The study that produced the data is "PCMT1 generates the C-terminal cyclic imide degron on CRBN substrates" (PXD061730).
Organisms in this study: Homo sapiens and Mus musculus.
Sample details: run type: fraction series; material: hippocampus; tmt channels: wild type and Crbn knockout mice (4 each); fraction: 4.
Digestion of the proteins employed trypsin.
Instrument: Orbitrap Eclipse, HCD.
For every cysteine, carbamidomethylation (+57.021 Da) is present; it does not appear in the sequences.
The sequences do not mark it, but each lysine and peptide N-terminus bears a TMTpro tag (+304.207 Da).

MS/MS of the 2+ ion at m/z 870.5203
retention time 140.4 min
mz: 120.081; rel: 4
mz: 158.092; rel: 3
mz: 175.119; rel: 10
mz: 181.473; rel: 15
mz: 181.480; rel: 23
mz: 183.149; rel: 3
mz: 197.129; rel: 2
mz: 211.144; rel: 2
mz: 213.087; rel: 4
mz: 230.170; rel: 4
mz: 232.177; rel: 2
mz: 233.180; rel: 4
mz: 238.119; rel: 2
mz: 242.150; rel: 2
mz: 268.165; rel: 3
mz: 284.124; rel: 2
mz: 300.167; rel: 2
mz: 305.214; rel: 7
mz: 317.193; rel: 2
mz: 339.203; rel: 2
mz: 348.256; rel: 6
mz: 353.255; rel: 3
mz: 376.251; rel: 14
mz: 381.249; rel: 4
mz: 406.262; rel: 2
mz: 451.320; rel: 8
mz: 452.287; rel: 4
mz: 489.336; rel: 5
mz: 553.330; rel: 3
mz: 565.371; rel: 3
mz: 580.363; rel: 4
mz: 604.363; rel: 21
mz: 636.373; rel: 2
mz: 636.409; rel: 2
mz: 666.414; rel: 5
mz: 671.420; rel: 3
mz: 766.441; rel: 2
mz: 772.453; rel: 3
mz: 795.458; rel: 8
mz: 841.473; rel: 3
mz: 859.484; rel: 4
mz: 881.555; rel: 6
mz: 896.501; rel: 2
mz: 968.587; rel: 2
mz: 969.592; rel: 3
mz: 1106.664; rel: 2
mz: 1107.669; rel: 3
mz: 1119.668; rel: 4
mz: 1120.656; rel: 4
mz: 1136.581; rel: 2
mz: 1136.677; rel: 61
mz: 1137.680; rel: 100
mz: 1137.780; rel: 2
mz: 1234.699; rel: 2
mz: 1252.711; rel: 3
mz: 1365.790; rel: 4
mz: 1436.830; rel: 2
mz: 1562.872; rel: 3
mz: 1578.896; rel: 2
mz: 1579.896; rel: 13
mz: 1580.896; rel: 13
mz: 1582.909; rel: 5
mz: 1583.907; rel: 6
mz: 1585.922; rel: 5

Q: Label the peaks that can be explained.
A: 158.092 y1-NH3 | 175.119 y1 | 242.150 internal GLA | 268.165 internal PLG | 284.124 internal DPA | 300.167 y3-NH3 | 305.214 intact tag | 317.193 y3 | 348.256 a1 | 376.251 b1 | 381.249 internal PLGL | 452.287 internal PLGLA | 489.336 b2 | 565.371 internal PLGLAL | 604.363 b3 | 671.420 y7 | 772.453 b5 | 841.473 b6-H2O | 859.484 b6 | 881.555 y9 | 968.587 y10 | 969.592 y10+i | 1136.677 y12

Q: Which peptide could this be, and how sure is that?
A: ALDPASPLGLALAAR
Probability correct: 0.99
Close rivals: none in contention

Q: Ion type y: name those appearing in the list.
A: y1, y3, y7, y9, y10 and y12.

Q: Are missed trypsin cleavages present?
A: Missed sites: 0.

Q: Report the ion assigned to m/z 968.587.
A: m/z 968.587 corresponds to y10, i.e. the last 10 residues (SPLGLALAAR), charge 1+.